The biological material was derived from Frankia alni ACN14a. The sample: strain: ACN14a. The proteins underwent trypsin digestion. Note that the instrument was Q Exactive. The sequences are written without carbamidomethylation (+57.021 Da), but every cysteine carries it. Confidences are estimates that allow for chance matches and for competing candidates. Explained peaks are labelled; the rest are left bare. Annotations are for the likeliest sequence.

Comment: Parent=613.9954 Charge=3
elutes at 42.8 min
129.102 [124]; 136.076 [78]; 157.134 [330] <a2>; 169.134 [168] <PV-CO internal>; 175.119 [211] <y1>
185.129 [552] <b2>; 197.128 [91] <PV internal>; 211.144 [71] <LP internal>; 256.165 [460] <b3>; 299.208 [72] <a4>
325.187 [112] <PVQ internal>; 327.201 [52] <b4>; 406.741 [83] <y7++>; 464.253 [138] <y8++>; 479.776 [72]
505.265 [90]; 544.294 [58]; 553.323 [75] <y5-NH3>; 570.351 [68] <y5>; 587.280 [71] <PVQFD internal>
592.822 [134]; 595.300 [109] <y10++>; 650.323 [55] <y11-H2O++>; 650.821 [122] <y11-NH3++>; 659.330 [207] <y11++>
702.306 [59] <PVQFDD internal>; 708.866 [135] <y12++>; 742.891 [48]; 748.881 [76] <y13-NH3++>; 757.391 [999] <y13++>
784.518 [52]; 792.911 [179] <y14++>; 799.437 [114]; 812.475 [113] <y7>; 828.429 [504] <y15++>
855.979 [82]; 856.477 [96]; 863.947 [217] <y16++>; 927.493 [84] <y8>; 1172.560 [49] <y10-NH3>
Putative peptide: LAAAPVQFDDELPAARR
ID confidence: 99%
Chemical formula: C81H130N24O25 | Monoisotopic mass: 1838.9639 Da | Protein match: Formyl-CoA transferase (FRAAL0382, Q0RTP0) | Protein positions: 364-380 | Taxon: Frankia alni | Precursor neutral mass: 1838.964 Da | Order taken from the database: F8-D9, E11-L12, P13-R16